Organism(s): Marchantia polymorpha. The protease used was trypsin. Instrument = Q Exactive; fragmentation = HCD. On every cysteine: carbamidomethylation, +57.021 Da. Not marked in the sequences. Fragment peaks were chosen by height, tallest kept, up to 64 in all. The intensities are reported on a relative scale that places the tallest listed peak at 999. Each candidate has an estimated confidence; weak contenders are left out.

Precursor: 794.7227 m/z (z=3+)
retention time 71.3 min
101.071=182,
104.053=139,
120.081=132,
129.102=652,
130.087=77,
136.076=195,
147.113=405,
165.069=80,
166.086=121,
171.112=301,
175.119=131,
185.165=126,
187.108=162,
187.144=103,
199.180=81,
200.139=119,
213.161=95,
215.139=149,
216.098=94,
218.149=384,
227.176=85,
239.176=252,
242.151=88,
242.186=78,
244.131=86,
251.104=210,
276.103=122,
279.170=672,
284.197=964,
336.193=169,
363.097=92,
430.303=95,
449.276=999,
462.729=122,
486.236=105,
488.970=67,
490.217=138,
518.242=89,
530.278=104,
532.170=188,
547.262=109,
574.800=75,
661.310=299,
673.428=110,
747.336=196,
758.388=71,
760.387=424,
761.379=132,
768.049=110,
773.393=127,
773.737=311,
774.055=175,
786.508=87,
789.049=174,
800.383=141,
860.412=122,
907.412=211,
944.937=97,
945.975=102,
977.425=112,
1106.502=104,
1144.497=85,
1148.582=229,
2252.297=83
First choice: MREIMVM[Oxidation]QAQSCDLKDLVAK - high, 90%
Mods: oxidation on M7
Elemental formula: C98H172N28O32S4
Precursor mass error: -4.7 ppm
Backbone bonds with an ion: 12 of 19
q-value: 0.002
Precursor neutral mass: 2381.146 Da
Residues the ladder does not order: M1-I4, S11-D13, K15-D16, L17-V18
Fragment annotation:
101.07,imm. Q
104.05,imm. M
129.10,y_1-H2O
130.09,y_1-NH3
147.11,y_1
200.14,y_2-H2O
218.15,y_2
284.20,int. LVA
363.10,int. SCD
430.30,y_4
518.24,b_8++
530.28,b_4
574.80,y_10++
661.31,b_5
673.43,y_6
760.39,b_6
773.39,p-CH4SO+++
786.51,y_7
789.05,p-NH3+++
907.41,b_7
1106.50,b_9
1148.58,y_10